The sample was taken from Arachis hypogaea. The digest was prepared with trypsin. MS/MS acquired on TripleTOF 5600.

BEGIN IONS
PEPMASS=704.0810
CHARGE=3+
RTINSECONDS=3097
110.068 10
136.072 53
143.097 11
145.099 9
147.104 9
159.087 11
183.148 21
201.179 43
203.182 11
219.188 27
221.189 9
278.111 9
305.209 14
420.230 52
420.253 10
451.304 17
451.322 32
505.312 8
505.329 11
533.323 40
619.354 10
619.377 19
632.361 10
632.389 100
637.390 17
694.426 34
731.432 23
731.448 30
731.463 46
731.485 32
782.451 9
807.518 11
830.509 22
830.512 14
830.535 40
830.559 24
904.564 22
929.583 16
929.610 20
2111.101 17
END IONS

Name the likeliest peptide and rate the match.
(itraq8)-DLVVVVYNPLGWK(itraq8), probability 0.99

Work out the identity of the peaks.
{"451.322": "y1", "637.390": "y2", "694.426": "y3", "807.518": "y4", "904.564": "y5", "533.323": "b2", "632.389": "b3", "731.463": "b4", "830.535": "b5", "929.610": "b6", "632.361": "y8-NH3^2", "731.432": "y10-NH3^2", "505.329": "a2"}